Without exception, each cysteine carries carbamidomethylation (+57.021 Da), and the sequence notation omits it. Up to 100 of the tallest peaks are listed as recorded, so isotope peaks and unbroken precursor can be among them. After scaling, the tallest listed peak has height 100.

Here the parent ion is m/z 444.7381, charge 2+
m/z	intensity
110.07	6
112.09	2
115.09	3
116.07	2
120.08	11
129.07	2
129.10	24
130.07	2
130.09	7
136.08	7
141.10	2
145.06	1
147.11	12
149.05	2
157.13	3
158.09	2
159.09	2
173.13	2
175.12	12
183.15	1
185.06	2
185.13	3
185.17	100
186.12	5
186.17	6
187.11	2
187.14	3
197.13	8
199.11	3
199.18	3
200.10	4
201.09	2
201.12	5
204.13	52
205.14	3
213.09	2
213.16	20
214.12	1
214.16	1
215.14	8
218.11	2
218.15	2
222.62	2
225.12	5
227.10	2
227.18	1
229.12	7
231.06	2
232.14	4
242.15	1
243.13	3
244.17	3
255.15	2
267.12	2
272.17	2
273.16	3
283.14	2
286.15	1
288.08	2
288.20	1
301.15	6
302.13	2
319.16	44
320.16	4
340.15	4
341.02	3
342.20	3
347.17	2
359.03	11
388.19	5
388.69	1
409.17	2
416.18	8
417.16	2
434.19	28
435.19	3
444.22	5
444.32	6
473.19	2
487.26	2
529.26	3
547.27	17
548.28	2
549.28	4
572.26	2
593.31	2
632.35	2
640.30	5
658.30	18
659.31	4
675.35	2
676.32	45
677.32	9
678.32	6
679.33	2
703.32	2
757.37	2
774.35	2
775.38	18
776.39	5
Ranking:
1. LVEPM(ox)AGR (0.85)
2. something else (0.15)
Formula: C37H65N11O12S
Calculated mass: 887.4535 Da
Precursor error: +9.2 ppm
Explained intensity: 43%
Backbone bonds with an ion: 5 of 7
Measured neutral mass: 887.462 Da
Stretches of unproven order: P4-A6
Marked peaks: y1 = 175.12 | y2 = 232.14 | y5 = 547.27 | y6 = 676.32 | y7 = 775.38 | y7++ = 388.19 | b2 = 213.16 | b3 = 342.20 | y1-NH3 = 158.09 | y3-NH3 = 286.15 | y6-H2O = 658.30 | y7-H2O = 757.37 | a2 = 185.17 | imm. R-NH3 = 112.09 | a2 13C = 186.17 | b2 13C = 214.16 | y7++ 13C = 388.69 | y5 13C = 548.28 | y6-H2O 13C = 659.31 | y6 13C = 677.32 | y6 13C2 = 678.32 | y6 13C3 = 679.33 | y7 13C = 776.39

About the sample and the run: The analysed material came from Homo sapiens. Sample details: material: integrin adhesion complexes from keratinocytes; time: 72 h culture; extract: DTBP-crosslinked integrin adhesion complex isolation, in-gel trypsin digestion. Proteolysis was carried out with trypsin. The instrument used was Q Exactive HF.